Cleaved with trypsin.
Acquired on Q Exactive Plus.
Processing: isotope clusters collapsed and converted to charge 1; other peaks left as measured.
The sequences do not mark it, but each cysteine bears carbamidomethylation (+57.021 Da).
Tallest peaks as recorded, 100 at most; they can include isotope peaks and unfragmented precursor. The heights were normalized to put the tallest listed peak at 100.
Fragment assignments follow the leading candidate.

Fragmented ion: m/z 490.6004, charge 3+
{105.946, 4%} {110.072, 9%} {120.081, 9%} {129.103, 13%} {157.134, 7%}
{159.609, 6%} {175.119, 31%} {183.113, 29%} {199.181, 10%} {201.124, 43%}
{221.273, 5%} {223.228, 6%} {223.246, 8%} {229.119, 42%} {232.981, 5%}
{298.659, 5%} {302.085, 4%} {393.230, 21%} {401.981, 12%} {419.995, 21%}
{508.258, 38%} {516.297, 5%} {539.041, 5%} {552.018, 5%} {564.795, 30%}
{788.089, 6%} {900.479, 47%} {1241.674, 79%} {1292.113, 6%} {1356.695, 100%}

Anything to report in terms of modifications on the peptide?
The answer is no.

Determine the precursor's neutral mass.
Neutral mass = 3 × (m/z − 1.00728) = 1468.779 Da.

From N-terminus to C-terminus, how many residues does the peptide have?
The peptide has 12 residues.

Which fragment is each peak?
175.119 y(1) +R; 393.230 y(6)^2; 900.479 y(7) +D; 508.258 y(8)^2 +D; 564.795 y(9)^2 +I; 1241.674 y(10) +L; 1356.695 y(11) +D; 229.119 b(2) +LD; 201.124 a(2); 110.072 imm. H; 120.081 imm. F

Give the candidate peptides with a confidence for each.
LDLIDDRHGIFR - secure, 99%

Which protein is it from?
succinate dehydrogenase (sdhB, A0A060HCL0), residues 222 to 233.